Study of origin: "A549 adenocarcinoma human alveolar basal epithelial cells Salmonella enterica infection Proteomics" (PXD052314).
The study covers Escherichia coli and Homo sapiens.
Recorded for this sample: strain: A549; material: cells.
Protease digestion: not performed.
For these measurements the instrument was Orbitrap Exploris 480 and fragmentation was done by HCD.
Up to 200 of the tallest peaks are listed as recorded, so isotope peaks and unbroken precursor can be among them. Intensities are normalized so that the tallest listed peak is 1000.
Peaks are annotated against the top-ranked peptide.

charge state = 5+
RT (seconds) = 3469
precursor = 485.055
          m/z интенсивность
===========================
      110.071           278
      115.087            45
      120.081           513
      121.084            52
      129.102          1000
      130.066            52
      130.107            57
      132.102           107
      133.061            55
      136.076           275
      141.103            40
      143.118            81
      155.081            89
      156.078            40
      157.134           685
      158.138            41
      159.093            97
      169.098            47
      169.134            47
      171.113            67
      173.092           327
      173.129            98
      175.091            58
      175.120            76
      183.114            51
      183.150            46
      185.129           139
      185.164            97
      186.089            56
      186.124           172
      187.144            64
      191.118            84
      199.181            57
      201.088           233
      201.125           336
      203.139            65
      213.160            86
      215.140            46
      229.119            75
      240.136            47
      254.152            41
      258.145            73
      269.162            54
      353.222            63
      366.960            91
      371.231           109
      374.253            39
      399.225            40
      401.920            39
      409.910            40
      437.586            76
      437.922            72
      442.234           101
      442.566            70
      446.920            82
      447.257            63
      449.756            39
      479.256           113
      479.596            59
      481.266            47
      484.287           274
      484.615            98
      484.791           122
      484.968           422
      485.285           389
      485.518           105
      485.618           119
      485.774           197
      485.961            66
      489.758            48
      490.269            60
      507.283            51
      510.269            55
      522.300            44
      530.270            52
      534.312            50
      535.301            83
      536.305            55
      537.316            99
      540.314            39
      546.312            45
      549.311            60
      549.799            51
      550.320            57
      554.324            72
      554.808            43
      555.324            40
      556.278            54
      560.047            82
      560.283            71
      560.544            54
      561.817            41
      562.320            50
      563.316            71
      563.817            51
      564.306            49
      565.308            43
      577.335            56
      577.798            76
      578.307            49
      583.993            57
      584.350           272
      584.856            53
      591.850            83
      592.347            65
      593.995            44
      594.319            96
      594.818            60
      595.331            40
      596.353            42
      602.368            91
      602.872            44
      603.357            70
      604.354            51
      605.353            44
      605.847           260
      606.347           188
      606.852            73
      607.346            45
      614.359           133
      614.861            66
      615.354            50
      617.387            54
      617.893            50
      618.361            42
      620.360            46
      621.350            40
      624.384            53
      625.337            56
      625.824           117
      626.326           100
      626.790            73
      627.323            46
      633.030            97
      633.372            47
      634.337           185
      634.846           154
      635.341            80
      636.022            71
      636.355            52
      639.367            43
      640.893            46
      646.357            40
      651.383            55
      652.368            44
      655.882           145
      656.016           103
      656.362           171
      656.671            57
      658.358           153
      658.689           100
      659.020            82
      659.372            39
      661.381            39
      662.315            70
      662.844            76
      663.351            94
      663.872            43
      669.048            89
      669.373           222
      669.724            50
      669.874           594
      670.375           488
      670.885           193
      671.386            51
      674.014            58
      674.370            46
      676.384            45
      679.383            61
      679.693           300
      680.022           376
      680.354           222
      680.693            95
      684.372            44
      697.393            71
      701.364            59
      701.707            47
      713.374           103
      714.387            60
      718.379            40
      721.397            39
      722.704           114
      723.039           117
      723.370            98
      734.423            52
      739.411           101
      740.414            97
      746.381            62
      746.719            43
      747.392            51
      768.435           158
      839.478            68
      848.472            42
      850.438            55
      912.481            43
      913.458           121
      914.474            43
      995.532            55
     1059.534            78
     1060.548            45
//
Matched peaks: 110.071 (imm. H), 120.081 (imm. F), 121.084 (imm. F+i), 136.076 (imm. Y), 157.134 (a2), 158.138 (a2+i), 159.093 (imm. W), 175.120 (y1), 185.129 (b2), 269.162 (y4²⁺), 374.253 (y3), 399.225 (y6²⁺), 442.234 (y10³⁺), 442.566 (y10³⁺+i), 530.270 (y8²⁺), 537.316 (y4), 562.320 (y9-CH4SO²⁺), 594.319 (y9²⁺), 594.818 (y9²⁺+i), 656.016 (y15³⁺), 662.844 (y10²⁺), 663.351 (y10²⁺+i), 679.693 (y16³⁺), 680.022 (y16³⁺+i), 680.354 (y16³⁺+2i), 680.693 (y16³⁺+3i), 722.704 (y17³⁺), 723.039 (y17³⁺+i), 723.370 (y17³⁺+2i), 746.381 (y18³⁺), 746.719 (y18³⁺+i), 995.532 (y8-CH4SO), 1059.534 (y8)
Match: AIAEAWARLDHKFDLM(ox)YAKR
Posterior probability: 0.99
Other candidates: none close
Modified residues: oxidation on M16; Explained intensity: 23%; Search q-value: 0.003; Order not shown by the fragments: A1-I2, W6-D10, F13-D14, L15-M16, A18-K19